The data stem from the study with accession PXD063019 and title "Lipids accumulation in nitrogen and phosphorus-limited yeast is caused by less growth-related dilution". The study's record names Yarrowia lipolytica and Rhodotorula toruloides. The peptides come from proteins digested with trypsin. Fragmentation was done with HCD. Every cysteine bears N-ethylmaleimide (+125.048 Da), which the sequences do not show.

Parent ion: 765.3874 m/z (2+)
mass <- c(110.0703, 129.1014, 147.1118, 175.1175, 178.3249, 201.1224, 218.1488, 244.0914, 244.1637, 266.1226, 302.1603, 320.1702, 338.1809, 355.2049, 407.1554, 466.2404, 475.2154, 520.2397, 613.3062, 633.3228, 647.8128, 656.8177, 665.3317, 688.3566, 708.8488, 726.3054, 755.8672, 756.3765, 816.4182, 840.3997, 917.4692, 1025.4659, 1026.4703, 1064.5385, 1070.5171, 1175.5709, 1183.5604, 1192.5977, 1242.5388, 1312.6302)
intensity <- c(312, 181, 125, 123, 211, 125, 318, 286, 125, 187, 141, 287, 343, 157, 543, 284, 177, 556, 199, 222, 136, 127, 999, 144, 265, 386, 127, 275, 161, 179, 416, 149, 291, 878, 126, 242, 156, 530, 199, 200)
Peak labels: y1 +K 147.1118, y2 +A 218.1488, y6 688.3566, y7 +Q 816.4182, y8 +T 917.4692, y9 +F 1064.5385, y10 +Q 1192.5977, y11(2+) +H 665.3317, y12(2+) +S 708.8488, b2 +LS 201.1224, b3 +H 338.1809, b4 +Q 466.2404, b5 +F 613.3062, b9 1070.5171, b11 +LE 1312.6302, b11(2+) 656.8177, y1-H2O 129.1014, y10-NH3 1175.5709, b3-H2O 320.1702, b11-H2O(2+) 647.8128, precursor-H2O(2+) 756.3765, internal HQ 266.1226, immonium H 110.0703
Candidate: LSHQFTQNNLEAK - firm
Modified residues: none
Backbone bonds with an ion: 10 of 12
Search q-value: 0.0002
Neutral mass: 1528.760 Da